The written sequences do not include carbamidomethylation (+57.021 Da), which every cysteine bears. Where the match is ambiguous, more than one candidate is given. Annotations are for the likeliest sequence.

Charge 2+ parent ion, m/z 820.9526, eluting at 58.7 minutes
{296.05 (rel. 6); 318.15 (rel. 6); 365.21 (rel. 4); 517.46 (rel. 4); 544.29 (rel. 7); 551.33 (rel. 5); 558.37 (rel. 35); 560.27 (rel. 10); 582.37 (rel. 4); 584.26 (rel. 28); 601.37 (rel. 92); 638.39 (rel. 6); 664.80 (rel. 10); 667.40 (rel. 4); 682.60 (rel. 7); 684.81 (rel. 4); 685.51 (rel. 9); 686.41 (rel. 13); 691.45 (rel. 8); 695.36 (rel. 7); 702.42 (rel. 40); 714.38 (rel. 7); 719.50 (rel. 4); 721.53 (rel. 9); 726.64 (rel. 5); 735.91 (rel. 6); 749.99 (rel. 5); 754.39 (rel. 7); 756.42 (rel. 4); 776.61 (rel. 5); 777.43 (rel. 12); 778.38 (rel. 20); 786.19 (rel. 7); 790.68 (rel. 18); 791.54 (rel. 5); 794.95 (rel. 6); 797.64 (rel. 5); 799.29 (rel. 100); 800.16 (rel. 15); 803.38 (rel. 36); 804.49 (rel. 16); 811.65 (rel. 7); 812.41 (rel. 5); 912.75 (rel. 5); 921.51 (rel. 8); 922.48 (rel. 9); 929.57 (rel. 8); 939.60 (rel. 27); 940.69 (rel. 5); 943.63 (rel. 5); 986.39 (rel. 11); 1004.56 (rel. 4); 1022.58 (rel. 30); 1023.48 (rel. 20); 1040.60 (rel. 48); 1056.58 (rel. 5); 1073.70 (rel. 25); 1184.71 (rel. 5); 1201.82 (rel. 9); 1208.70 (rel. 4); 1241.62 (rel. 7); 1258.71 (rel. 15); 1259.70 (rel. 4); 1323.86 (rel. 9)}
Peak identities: 318.15 is y2 +K[+43.0058]K, 601.37 is y5 +PAD, 702.42 is y6 +T, 929.57 is y8 +NL, 1073.70 is y10 +SG, 1201.82 is y11 +Q, 1258.71 is y12 +G, 686.41 is y13²⁺ +I, 735.91 is y14²⁺ +V, 939.60 is b10, 1040.60 is b11 +T, 1208.70 is b13 +PA, 1323.86 is b14 +D, 584.26 is y5-NH3, 1056.58 is y10-NH3, 1184.71 is y11-NH3, 1241.62 is y12-NH3, 365.21 is b4-H2O, 551.33 is b6-NH3, 638.39 is b7-NH3, 695.36 is b8-NH3, 921.51 is b10-H2O, 922.48 is b10-NH3, 1022.58 is b11-H2O, 940.69 is b10 iso1, 1023.48 is b11-H2O iso1, 1259.70 is y12 iso1
Putative peptide: VAVIGQSGNLTPADK[+43.0058]K (85%); or VAVIGQSGNLTPADKK[+43.0058] (5%)
These differ only in where the modification sits.
Formula: C70H121N21O24
Calculated mass: 1639.8893 Da
Error: +0.8 ppm
Share of listed intensity explained: 51%
Bonds covered: 10 of 15
From protein: Pyrimidine-nucleoside phosphorylase (pdp, P39142)
Location: 148-163
Species: Bacillus subtilis
Stretches of unproven order: V1-A2, S7-G8, N9-L10, P12-A13, K15-K16

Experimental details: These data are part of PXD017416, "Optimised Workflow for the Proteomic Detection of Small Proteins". Organism(s): Bacillus subtilis subsp. subtilis str. 168. Experimental condition: strain: 168 trp+; material: cells; extract: Lys-C digest; method: LTQ Orbitrap Elite, CID. MS/MS fragmentation: CID. Expect fragment mass errors of up to 0.5 m/z.